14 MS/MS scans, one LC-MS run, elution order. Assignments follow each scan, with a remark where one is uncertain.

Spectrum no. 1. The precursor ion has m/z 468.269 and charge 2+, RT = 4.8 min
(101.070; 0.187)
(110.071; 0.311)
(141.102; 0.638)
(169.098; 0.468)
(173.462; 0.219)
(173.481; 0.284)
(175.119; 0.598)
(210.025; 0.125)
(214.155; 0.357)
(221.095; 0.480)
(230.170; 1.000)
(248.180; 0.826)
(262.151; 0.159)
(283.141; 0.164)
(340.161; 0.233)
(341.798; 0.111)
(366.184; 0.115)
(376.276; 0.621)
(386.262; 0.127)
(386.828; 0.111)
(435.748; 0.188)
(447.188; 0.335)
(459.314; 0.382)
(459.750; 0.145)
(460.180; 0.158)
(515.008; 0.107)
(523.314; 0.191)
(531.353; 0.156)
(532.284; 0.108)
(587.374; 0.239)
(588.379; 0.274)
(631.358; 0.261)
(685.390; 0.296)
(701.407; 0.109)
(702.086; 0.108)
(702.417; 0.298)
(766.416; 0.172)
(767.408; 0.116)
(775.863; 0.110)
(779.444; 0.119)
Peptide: unidentified

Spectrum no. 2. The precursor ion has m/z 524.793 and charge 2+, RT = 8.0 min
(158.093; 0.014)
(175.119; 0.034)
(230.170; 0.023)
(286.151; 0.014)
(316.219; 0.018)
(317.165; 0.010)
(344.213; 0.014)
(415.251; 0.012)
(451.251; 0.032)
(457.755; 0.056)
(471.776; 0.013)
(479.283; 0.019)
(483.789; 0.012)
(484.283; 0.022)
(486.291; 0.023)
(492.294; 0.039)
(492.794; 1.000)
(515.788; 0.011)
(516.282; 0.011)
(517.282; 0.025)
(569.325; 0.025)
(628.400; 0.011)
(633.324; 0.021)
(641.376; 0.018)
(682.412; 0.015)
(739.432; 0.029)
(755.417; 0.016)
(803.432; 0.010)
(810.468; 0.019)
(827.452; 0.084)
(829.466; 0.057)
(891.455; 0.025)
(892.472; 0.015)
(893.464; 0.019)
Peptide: [TMT6plex]-NAAM[Oxidation]LGAR, probable, 90%
Modified residues: a TMT 6/10/11-plex tag on the N-terminus and oxidation on M4
Theoretical neutral mass: 1047.5698 Da
Intensity explained: 74%
Order not fixed by the main ion series: L5-G6
Marked peaks:
ion	m/z
y1	175.119
b1	344.213
b2	415.251
b3	486.291
b4	633.324
b6	803.432
y1-NH3	158.093
y3-NH3	286.151
y7-CH4SO	641.376
b4-CH4SO	569.325
b5-CH4SO	682.412
b6-CH4SO	739.432
b7-CH4SO	810.468
a1	316.219
parent-CH4SO^2	492.794
parent-H2O^2	515.788
parent-NH3^2	516.282
whole tag	230.170

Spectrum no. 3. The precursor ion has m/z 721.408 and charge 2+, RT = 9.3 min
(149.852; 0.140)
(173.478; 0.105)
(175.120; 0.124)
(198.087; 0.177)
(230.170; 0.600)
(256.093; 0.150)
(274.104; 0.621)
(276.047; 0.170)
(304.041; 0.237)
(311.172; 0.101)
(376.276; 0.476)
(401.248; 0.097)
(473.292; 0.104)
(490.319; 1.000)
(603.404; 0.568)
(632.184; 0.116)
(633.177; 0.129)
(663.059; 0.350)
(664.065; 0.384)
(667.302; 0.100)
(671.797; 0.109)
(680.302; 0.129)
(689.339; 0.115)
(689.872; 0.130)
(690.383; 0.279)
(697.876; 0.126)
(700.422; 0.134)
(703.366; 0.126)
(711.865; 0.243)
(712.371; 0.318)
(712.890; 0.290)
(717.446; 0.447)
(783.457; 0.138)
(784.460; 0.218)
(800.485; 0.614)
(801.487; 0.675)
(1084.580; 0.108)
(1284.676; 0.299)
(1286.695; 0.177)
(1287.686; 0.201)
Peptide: [TMT6plex]-QQALAQAQQAR, uncertain, 50%; alternatively [TMT6plex]-AGGALGGAGGAAAGVR, outside chance, 15%
Another sequence also explains some of the peaks.
Marked peaks (top candidate):
ion	m/z
y1	175.120
y10	1084.580
parent-NH3^2	712.890
whole tag	230.170

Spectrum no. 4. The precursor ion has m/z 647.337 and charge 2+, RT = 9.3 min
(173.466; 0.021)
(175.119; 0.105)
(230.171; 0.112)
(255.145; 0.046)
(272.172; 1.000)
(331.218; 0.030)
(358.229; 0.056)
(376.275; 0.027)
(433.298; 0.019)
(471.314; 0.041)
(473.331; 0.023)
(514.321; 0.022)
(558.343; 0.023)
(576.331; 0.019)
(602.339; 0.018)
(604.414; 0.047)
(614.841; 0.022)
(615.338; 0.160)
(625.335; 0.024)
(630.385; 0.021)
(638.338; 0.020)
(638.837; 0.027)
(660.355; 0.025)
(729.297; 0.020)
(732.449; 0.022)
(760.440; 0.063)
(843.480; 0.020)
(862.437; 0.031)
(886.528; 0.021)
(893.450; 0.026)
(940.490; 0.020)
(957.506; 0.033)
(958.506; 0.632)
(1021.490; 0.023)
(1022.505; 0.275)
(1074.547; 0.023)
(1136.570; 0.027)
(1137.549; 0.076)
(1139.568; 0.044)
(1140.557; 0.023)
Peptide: [TMT6plex]-TSTGALM[Oxidation]DPR, favoured, 70%
Marked peaks:
ion	m/z
y1	175.119
y2	272.172
b1	331.218
b6	760.440
b8	1022.505
y2-NH3	255.145
b7-CH4SO	843.480
b8-CH4SO	958.506
a6	732.449
parent-CH4SO^2	615.338
parent-H2O^2	638.338
whole tag	230.171
parent-H2O^2 isotope	638.837

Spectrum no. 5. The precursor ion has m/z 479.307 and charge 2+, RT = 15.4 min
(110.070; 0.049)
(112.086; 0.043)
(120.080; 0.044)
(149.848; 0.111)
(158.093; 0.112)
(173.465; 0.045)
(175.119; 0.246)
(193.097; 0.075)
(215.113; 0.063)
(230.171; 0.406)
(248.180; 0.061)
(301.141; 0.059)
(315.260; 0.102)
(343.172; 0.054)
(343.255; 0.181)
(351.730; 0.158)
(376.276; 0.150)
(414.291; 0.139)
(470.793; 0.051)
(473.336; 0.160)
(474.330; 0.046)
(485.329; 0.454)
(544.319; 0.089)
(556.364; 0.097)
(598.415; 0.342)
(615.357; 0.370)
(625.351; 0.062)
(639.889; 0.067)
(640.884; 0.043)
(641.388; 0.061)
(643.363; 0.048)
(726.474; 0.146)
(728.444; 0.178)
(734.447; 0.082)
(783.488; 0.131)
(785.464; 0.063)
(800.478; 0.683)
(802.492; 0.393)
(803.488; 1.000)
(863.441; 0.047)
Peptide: [TMT6plex]-LAALQGR, probable, 85%
Modified residues: a TMT 6/10/11-plex tag on the N-terminus
Theoretical neutral mass: 956.5970 Da
Intensity explained: 44%
Order not fixed by the main ion series: none
Marked peaks:
ion	m/z
y1	175.119
y5	544.319
y6	615.357
b1	343.255
b2	414.291
b3	485.329
b4	598.415
b5	726.474
b6	783.488
y1-NH3	158.093
y2-NH3	215.113
y3-NH3	343.172
a1	315.260
parent-NH3^2	470.793
imm(R-NH3)	112.086
whole tag	230.171

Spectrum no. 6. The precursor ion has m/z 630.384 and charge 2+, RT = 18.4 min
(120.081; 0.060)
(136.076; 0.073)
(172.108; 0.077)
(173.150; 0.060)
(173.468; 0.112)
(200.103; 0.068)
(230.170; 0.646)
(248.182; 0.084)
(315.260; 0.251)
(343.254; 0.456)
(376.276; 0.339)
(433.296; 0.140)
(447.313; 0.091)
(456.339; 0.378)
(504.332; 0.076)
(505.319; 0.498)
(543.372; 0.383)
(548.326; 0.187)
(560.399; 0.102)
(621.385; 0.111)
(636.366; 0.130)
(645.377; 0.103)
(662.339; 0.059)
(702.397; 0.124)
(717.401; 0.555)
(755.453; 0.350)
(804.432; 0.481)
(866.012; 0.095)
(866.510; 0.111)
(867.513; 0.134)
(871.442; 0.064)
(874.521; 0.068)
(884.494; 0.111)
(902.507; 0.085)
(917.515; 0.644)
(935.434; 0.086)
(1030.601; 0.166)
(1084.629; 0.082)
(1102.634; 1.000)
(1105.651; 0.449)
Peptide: [TMT6plex]-ILSPDEK[TMT6plex], favoured, 75%
Marked peaks:
ion	m/z
y1	376.276
y2	505.319
y4	717.401
y5	804.432
y6	917.515
b1	343.254
b2	456.339
b3	543.372
b5	755.453
b6	884.494
a1	315.260
parent-H2O^2	621.385
whole tag	230.170

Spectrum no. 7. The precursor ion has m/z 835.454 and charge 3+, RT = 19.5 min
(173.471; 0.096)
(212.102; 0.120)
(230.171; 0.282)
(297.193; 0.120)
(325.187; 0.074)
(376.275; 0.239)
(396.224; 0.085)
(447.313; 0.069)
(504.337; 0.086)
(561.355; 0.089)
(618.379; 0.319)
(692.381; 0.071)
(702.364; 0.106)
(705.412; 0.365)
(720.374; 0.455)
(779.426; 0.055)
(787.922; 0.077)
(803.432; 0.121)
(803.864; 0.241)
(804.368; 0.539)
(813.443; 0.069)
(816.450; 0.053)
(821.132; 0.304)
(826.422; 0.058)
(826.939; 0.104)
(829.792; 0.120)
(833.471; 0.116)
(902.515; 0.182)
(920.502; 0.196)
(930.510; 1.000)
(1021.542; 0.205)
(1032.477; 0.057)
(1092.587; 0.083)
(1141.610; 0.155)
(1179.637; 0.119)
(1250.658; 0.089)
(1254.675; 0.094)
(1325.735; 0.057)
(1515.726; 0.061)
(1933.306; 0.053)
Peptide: [TMT6plex]-SSASGTPLPGGIASATSQSGGGAK[TMT6plex], secure, 99%
Modified residues: a TMT 6/10/11-plex tag on the N-terminus and a TMT 6/10/11-plex tag on K24
Theoretical neutral mass: 2503.3284 Da
Intensity explained: 67%
Order not fixed by the main ion series: S1-T6, P7-L8, P9-G11
Marked peaks:
ion	m/z
y1	376.275
y2	447.313
y3	504.337
y4	561.355
y5	618.379
y6	705.412
y7	833.471
y8	920.502
y9	1021.542
y10	1092.587
y12	1250.658
y16^2	787.922
b6	720.374
b8	930.510
b11	1141.610
b13	1325.735
y7-NH3	816.450
b6-H2O	702.364
a6	692.381
a8	902.515
int(PGG)	212.102
int(LPGG)	325.187
int(PGGIA)	396.224
whole tag	230.171

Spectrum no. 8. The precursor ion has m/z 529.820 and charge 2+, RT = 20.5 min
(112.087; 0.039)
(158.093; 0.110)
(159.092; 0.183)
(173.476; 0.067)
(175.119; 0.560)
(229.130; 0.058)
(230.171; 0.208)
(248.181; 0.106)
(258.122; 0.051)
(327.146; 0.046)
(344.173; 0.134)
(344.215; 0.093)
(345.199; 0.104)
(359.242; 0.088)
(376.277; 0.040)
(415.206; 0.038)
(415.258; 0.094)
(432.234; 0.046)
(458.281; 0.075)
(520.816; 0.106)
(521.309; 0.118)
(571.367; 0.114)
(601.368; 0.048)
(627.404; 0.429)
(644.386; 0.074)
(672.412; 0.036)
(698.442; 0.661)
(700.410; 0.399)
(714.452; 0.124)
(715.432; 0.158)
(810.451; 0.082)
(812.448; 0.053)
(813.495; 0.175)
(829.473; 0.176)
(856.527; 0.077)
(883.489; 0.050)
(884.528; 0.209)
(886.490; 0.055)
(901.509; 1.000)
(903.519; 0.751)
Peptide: [TMT6plex]-NALVAWR, uncertain, 60%
Marked peaks:
ion	m/z
y1	175.119
y3	432.234
y5	644.386
y6	715.432
b1	344.215
b2	415.258
b4	627.404
b5	698.442
b6	884.528
y1-NH3	158.093
y2-NH3	344.173
y3-NH3	415.206
a6	856.527
parent-H2O^2	520.816
parent-NH3^2	521.309
int(AW)	258.122
imm(R-NH3)	112.087
imm(W)	159.092
whole tag	230.171

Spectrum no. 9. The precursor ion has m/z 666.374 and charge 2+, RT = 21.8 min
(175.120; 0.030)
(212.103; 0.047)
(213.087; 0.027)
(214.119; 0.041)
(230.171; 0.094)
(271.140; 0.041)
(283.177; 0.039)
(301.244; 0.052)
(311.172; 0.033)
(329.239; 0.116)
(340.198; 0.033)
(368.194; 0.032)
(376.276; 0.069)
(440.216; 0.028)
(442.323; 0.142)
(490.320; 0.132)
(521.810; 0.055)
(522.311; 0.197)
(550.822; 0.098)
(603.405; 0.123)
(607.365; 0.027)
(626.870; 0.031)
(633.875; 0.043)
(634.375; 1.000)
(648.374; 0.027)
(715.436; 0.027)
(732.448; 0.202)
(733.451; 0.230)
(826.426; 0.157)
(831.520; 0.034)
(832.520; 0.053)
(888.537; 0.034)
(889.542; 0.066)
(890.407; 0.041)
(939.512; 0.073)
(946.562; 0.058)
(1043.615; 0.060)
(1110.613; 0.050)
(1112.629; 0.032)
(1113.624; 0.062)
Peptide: [TMT6plex]-VLPPC[Carbamidomethyl]ITM[Oxidation]R, uncertain, 40%
Marked peaks:
ion	m/z
y1	175.120
y7	890.407
b1	329.239
b2	442.323
y7-CH4SO	826.426
y8-CH4SO	939.512
a1	301.244
parent-CH4SO^2	634.375
whole tag	230.171

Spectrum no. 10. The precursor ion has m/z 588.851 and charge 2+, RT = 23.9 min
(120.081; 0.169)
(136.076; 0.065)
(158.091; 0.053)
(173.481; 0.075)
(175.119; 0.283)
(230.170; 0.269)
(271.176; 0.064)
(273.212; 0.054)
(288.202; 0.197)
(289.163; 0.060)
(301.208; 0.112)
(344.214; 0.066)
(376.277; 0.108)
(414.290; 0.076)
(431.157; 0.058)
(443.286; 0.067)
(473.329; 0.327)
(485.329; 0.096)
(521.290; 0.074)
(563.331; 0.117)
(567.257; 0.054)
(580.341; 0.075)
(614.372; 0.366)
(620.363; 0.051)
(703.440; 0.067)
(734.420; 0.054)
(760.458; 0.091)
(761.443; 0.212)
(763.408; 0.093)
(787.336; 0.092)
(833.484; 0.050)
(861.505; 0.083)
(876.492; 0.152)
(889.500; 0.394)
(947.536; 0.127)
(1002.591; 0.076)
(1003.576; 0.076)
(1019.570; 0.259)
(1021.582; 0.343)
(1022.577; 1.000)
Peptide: [TMT6plex]-NVFIGELR, probable, 85%
Modified residues: a TMT 6/10/11-plex tag on the N-terminus
Theoretical neutral mass: 1175.6865 Da
Intensity explained: 34%
Order not fixed by the main ion series: F3-I4
Marked peaks:
ion	m/z
y1	175.119
y2	288.202
y6	734.420
y7	833.484
b1	344.214
b2	443.286
b4	703.440
b5	760.458
b6	889.500
b7	1002.591
y1-NH3	158.091
y2-NH3	271.176
a6	861.505
parent-NH3^2	580.341
imm(F)	120.081
whole tag	230.170

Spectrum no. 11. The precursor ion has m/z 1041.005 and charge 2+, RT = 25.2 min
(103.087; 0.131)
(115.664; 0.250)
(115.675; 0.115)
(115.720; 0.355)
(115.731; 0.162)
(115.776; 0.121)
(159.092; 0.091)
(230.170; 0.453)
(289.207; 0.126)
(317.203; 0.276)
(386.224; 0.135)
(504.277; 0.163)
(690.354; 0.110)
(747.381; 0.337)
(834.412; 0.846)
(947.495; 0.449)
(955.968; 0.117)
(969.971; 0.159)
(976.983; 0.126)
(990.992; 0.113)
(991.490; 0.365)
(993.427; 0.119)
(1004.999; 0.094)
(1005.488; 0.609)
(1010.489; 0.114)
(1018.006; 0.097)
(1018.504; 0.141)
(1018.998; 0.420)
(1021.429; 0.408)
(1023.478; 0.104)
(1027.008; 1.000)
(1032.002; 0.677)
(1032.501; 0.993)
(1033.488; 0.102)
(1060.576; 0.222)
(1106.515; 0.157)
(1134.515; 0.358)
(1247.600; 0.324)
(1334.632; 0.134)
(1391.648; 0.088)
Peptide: [TMT6plex]-GSGTASGSSGTAGSGGGGMRPR, uncertain, 50%
Marked peaks:
ion	m/z
y14	1247.600
y15	1334.632
y16	1391.648
b6	690.354
b7	747.381
b8	834.412
parent-H2O^2	1032.002
parent-NH3^2	1032.501
whole tag	230.170

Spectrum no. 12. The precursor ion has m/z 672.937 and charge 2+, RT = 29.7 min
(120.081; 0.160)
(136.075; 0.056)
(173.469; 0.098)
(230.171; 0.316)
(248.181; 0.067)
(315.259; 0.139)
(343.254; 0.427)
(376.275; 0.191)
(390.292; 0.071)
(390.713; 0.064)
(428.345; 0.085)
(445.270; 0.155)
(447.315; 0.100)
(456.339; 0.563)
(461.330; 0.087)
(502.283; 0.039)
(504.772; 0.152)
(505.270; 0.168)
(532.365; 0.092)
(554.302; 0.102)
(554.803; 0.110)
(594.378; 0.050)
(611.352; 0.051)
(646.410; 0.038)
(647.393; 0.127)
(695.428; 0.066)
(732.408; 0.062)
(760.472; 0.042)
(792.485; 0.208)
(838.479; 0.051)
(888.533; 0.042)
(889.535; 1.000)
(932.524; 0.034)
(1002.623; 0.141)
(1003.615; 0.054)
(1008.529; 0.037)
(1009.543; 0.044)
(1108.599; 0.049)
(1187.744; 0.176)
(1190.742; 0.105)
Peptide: [TMT6plex]-LLPPTFAK[TMT6plex], secure, 98%
Modified residues: a TMT 6/10/11-plex tag on the N-terminus and a TMT 6/10/11-plex tag on K8
Theoretical neutral mass: 1343.8583 Da
Intensity explained: 64%
Order not fixed by the main ion series: none
Marked peaks:
ion	m/z
y1	376.275
y2	447.315
y3	594.378
y4	695.428
y5	792.485
y6	889.535
y6^2	445.270
y7	1002.623
b1	343.254
b2	456.339
a1	315.259
a2	428.345
imm(F)	120.081
whole tag	230.171

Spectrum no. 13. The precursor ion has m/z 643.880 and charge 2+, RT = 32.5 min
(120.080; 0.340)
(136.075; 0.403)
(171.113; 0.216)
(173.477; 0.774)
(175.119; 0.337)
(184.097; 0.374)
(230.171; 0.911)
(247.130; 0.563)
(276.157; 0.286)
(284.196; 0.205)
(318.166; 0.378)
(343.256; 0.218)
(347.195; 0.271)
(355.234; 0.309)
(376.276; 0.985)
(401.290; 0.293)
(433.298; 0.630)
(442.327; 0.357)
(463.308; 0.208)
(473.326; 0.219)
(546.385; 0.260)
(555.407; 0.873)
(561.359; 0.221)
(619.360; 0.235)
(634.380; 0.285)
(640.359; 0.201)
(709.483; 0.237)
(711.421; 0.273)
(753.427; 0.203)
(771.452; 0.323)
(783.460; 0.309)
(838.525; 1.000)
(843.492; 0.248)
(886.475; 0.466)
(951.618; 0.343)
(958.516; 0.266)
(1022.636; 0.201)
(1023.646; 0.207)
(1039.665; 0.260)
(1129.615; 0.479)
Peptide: [TMT6plex]-VDVLDDIIR, favoured, 75%
Marked peaks:
ion	m/z
y1	175.119
y3	401.290
y7	843.492
y8	958.516
b5	771.452
b6	886.475
b5-H2O	753.427
whole tag	230.171

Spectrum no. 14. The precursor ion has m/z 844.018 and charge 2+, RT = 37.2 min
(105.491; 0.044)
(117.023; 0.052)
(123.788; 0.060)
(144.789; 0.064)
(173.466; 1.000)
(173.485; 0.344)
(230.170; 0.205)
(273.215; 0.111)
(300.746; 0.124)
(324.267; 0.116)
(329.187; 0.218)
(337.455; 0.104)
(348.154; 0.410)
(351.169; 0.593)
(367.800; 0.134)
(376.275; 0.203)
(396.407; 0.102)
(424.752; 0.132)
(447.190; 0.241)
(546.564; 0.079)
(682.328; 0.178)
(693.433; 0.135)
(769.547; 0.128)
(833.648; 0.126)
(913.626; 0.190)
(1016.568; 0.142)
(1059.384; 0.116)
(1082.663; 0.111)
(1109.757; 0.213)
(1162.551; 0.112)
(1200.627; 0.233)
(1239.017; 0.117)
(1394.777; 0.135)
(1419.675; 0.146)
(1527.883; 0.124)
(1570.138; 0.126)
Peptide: not identified

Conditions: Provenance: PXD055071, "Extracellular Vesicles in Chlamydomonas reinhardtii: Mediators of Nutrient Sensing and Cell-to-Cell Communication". The sample originates from Chlamydomonas reinhardtii. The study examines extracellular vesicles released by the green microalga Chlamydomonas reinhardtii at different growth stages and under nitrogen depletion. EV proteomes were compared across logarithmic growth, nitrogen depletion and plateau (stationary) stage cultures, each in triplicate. Recorded for this sample: material: extracellular vesicles from culture medium. Peptides were generated by digestion with trypsin. Run on Orbitrap Fusion, fragmented with HCD.